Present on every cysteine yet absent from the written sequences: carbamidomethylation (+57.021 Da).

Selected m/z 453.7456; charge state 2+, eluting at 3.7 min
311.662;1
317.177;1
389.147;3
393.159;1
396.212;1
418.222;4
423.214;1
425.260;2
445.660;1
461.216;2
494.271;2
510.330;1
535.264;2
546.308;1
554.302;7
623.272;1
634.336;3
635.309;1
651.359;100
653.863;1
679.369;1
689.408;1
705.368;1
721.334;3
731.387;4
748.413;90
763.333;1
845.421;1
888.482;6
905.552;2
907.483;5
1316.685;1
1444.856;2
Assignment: ASPPEHLR (confidence 99%)
Monoisotopic mass: 905.4719 Da | Intensity explained: 83% | Backbone bonds with an ion: 5 of 7 | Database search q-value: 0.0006 | Measured neutral mass: 905.477 Da | Order not fixed by the main ion series: H6-R8
Labelled peaks: y5-18(2+) 317.177, y7(2+) 418.222, y3 425.260, y4 554.302, y5-17 634.336, y5 651.359, y6-17 731.387, y6 748.413

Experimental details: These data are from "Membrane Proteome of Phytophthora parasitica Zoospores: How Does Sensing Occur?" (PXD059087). organism=Phytophthora nicotianae. Sample conditions: material: zoospore flagella membrane fraction; time: zoospore stage; medium: V8 liquid medium, then 2% water agar for 7 days, zoospores released in water; extract: membrane-enriched (Mem-PER), SDS-PAGE gel band in-gel tryptic digest. Peptides were produced with trypsin as the protease. Run on timsTOF Pro.